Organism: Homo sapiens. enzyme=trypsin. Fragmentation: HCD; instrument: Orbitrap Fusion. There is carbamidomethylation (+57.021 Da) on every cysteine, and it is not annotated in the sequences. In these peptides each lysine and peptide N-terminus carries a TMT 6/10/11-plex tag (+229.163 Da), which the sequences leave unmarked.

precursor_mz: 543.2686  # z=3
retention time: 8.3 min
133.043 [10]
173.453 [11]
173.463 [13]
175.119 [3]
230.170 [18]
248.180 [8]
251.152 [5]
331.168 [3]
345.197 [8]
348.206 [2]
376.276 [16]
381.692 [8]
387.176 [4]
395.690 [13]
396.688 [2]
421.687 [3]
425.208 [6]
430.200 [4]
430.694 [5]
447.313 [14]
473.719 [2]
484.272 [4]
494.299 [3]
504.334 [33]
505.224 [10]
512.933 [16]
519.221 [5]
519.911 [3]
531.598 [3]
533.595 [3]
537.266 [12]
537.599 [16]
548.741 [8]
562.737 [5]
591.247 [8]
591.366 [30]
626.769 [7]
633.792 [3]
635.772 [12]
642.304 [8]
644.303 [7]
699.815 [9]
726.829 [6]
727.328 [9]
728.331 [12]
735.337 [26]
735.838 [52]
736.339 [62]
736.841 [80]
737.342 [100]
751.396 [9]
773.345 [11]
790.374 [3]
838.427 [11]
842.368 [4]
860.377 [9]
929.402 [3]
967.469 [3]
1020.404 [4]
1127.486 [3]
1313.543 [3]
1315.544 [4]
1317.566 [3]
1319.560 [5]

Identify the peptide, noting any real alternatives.
DRCESCSGAK
Match confidence: 0.99

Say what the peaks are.
y_1 (376.276), y_2 (447.313), y_3 (504.334), y_4 (591.366), y_5 (751.396), y_6 (838.427), y_7 (967.469), y_9++ (642.304), b_1 (345.197), b_2++ (251.152), b_3++ (331.168), b_4 (790.374), b_4++ (395.690), b_6++ (519.221), b_7++ (562.737), b_8++ (591.247), b_9++ (626.769), y_9-NH3++ (633.792), b_2-NH3 (484.272), b_3-NH3 (644.303), b_4-NH3 (773.345), b_4-NH3++ (387.176), b_5-NH3 (860.377), b_5-H2O++ (430.200), b_5-NH3++ (430.694), b_6-NH3 (1020.404), precursor-H2O+++ (537.266), precursor-NH3+++ (537.599), immonium C(cam) (133.043), tag ion (230.170)

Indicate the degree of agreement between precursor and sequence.
By calculation the m/z is 543.2693, which means an error of -1.2 ppm.